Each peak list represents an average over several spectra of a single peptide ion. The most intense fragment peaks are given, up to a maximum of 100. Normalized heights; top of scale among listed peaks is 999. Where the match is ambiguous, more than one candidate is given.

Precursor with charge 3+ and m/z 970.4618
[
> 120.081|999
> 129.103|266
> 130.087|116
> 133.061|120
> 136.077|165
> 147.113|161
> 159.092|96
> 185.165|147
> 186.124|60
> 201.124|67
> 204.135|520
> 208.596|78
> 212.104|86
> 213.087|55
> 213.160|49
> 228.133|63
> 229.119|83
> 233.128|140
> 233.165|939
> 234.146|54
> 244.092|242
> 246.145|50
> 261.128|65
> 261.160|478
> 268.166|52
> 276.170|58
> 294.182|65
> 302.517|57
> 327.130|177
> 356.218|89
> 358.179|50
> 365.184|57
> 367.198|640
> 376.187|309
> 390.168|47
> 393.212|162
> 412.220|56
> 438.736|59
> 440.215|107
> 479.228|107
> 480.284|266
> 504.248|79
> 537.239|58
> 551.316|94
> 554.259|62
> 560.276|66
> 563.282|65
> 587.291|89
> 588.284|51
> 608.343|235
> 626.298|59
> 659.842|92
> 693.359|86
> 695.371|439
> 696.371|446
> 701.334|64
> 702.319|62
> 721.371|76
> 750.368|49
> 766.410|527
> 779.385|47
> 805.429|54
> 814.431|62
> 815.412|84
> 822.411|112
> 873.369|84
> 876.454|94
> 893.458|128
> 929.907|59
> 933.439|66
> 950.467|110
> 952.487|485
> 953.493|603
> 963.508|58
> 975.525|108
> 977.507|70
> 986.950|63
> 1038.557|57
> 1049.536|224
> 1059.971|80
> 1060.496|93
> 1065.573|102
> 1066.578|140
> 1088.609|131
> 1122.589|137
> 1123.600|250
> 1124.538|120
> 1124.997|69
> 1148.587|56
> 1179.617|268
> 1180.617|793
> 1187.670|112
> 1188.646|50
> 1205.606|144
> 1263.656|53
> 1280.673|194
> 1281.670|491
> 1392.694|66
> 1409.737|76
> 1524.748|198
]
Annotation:
120.081	imm. F
367.198	y3
766.410	y8
204.135	y2
952.487	y9
695.371	y7
376.187	int FLD
1179.617	y12
129.103	y1-H2O
480.284	y4
608.343	y6
1280.673	y13
136.077	imm. Y
147.113	y1
1122.589	y11
130.087	y1-NH3
1065.573	y10
159.092	imm. W
551.316	y5
504.248	int FLDQ
228.133	int GGL
186.124	y2-H2O
1263.656	y13-NH3
Best candidate: FGNM[+15.9949]SGQMRTFLDQTGGLWASGALYGK
How sure: possible, 55%
Runners-up: FGNMSGQM[+15.9949]RTFLDQTGGLWASGALYGK, possible, 45%
Protein match: NAD(P)H dehydrogenase (quinone) (wrbA, P0A8G6); Position in protein: 80-106; Protein's organism: Escherichia coli

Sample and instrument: In terms of species, the sample is from Escherichia coli. The technique used to fragment the peptides was HCD.